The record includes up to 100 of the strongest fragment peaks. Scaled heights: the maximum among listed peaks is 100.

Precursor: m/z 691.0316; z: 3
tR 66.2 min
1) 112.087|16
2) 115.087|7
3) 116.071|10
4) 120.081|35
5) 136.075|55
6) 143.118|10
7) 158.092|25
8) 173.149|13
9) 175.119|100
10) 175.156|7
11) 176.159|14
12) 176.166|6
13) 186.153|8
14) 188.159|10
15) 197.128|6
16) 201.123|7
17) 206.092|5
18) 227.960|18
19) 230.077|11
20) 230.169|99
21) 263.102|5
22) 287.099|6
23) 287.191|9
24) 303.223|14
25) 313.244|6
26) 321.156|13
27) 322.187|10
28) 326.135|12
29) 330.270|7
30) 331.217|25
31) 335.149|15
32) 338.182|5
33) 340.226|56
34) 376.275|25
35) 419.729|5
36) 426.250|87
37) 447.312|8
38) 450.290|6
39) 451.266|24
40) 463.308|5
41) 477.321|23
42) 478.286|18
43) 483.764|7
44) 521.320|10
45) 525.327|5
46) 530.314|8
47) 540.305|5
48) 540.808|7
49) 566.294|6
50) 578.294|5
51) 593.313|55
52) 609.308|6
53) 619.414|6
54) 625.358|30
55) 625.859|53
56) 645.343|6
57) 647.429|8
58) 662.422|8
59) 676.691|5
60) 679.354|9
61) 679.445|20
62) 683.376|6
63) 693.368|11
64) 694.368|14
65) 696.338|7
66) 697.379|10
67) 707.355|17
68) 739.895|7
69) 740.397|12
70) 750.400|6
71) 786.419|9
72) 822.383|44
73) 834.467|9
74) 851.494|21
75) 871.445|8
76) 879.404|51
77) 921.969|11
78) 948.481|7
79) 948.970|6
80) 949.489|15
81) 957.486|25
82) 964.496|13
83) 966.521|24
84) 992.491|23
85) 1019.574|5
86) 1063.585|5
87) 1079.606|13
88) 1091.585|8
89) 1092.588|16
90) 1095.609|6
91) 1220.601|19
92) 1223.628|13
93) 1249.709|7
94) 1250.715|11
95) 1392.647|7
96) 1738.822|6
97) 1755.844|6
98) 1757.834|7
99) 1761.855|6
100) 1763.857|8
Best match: [+229.1629]-TFDNDGLIDGDK[+229.1629]FR, probability 99%
Modified residues: a TMT 6/10/11-plex tag on the N-terminus and a TMT 6/10/11-plex tag on K12
Elemental formula: C86[13C]8H145N21[15N]2O29
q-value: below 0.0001
Measured neutral mass: 2070.073 Da
Residues whose order the peaks leave open: G10-D11
Fragment assignments: Imm-R-17 (112.087) | Imm-F (120.081) | y1-17 (158.092) | y1 (175.119) | internal DN (230.077) | cleaved tag (230.169) | internal FD (263.102) | internal NDG (287.099) | a1 (303.223) | y2 (322.187) | b1 (331.217) | y3^2 (340.226) | y5^2 (426.250) | a2 (450.290) | b2 (478.286) | y6^2 (483.764) | internal GDK[+229.1629] (530.314) | y7^2 (540.305) | b3 (593.313) | y9^2 (625.358) | internal DGDK[+229.1629] (645.343) | y3-17 (662.422) | y3 (679.445) | b4 (707.355) | y11^2 (739.895) | b5 (822.383) | y5-17 (834.467) | y5 (851.494) | b6 (879.404) | y6-17 (949.489) | a7 (964.496) | y6 (966.521) | b7 (992.491) | y7 (1079.606) | b9 (1220.601) | y9 (1249.709) | b11 (1392.647)

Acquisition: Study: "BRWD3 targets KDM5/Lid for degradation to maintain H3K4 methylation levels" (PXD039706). Organism: Drosophila melanogaster. Proteins were subjected to digestion with trypsin. Mass spectrometer: Orbitrap Fusion. Fragmentation method: HCD.